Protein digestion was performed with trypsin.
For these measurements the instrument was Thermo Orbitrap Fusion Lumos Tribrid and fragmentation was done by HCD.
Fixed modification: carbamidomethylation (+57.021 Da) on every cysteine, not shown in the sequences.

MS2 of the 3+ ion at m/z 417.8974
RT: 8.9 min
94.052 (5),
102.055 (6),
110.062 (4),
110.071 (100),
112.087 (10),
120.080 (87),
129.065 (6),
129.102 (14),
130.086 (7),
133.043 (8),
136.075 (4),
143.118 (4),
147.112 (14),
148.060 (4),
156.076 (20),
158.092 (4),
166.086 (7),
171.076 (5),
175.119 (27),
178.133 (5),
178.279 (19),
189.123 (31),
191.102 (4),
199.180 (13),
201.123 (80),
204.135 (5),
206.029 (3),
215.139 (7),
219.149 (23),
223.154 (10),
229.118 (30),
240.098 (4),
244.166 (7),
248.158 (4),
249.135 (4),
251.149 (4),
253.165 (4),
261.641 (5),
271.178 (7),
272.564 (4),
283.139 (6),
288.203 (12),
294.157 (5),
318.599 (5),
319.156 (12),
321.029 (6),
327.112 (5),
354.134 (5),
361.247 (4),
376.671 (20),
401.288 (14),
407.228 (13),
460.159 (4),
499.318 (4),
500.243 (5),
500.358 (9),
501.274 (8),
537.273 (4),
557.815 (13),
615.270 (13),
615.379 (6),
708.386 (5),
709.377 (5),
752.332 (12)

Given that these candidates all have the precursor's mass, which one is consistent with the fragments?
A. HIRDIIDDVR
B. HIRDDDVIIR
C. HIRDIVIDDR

B - HIRDDDVIIR. Totals of matched b and y ions: 5 for A, 12 for B and 5 for C.

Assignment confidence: 0.99
Fragment matches: [(110.071, "immonium H"), (112.087, "immonium R-NH3"), (158.092, "y1-NH3"), (175.119, "y1"), (223.154, "a2"), (251.149, "b2"), (261.641, "b4++"), (271.178, "y2-NH3"), (288.203, "y2"), (319.156, "b5++"), (376.671, "b6++"), (401.288, "y3"), (500.243, "int(IRDD)"), (500.358, "y4"), (501.274, "y8++"), (557.815, "y9++"), (615.379, "y5"), (752.332, "b6")]